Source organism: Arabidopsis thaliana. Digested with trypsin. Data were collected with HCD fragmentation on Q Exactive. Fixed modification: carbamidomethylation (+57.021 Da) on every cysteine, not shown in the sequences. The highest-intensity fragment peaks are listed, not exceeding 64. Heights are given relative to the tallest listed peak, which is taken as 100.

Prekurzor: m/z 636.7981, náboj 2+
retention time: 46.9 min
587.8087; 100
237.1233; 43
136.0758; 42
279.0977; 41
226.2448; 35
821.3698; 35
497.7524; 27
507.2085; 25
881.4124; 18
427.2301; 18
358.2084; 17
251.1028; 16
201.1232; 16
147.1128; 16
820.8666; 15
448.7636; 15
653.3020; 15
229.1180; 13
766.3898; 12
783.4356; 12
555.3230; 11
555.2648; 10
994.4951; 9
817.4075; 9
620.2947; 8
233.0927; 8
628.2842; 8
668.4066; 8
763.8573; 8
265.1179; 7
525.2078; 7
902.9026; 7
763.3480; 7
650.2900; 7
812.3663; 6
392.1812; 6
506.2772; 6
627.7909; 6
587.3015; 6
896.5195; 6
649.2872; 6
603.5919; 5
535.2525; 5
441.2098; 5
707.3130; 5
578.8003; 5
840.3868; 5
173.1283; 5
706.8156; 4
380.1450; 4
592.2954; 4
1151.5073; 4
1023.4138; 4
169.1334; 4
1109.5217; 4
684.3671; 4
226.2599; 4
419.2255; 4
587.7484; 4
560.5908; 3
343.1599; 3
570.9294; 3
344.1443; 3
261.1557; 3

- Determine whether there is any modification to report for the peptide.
  Yes (phosphorylation on S7).

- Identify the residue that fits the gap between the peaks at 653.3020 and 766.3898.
  The peaks are 113.0878 apart, matching leucine or isoleucine (L/I) with residue mass 113.0841.

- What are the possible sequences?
  YDLDIKS[+79.9663]PNK
Estimated confidence: 99%

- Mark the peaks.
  [(136.0758, "imm(Y)"), (147.1128, "y1"), (201.1232, "internal DL-CO"), (229.1180, "internal DL"), (251.1028, "a2"), (261.1557, "y2"), (279.0977, "b2"), (344.1443, "internal DLD"), (358.2084, "y3"), (392.1812, "b3"), (427.2301, "y4-H3PO4"), (441.2098, "y7++"), (448.7636, "y8-H3PO4++"), (497.7524, "y8++"), (506.2772, "y9-H3PO4++"), (507.2085, "b4"), (525.2078, "y4"), (555.2648, "y9++"), (555.3230, "y5-H3PO4"), (587.8087, "precursor-H3PO4++"), (592.2954, "a5"), (620.2947, "b5"), (627.7909, "precursor-H2O++"), (628.2842, "precursor-NH3++"), (653.3020, "y5"), (668.4066, "y6-H3PO4"), (766.3898, "y6"), (783.4356, "y7-H3PO4"), (817.4075, "b7-H3PO4"), (881.4124, "y7"), (896.5195, "y8-H3PO4"), (994.4951, "y8"), (1109.5217, "y9")]

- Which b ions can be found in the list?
  b2, b3, b4 and b5.

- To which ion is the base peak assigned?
  Ion precursor-H3PO4++ is the peak at m/z 587.8087: the whole peptide after loss of phosphoric acid.